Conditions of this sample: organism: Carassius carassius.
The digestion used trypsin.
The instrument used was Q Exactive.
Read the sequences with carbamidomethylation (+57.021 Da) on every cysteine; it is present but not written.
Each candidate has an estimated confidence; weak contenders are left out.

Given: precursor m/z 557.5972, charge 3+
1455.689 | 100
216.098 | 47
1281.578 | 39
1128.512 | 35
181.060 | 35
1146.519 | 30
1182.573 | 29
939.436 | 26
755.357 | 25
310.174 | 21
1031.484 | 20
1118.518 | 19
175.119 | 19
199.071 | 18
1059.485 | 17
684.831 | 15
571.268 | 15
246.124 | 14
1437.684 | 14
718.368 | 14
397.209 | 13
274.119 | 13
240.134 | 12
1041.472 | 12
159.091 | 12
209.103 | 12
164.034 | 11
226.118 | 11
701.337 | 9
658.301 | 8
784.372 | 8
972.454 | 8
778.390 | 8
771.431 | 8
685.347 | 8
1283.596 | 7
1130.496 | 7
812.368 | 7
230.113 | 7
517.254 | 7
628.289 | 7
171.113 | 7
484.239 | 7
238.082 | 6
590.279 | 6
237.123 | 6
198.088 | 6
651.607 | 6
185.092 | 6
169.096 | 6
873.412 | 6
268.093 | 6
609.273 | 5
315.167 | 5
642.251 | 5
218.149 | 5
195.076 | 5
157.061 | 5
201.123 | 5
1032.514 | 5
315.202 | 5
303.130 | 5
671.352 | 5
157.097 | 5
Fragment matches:
157.097 → internal PS-CO
159.091 → immonium W
185.092 → internal PS
198.088 → b2-H2O
199.071 → b2-NH3
216.098 → b2
246.124 → internal SW-CO
274.119 → internal SW
303.130 → b3
310.174 → y2
397.209 → y3
484.239 → y4
517.254 → internal SWSR
571.268 → y5
658.301 → y6
684.831 → y12++
755.357 → y7
812.368 → b7-NH3
939.436 → y9
1182.573 → y11
1437.684 → y13-H2O
1455.689 → y13
Top candidate: SQSWSRPSPSSSSYK
Conf.: 0.99
Calculated monoisotopic mass: 1669.7696 Da; Explained intensity: 47%; Backbone bonds with an ion: 10 of 14; Neutral mass: 1669.770 Da; Residues whose order the peaks leave open: S1-Q2, S5-R6, P7-S8, Y14-K15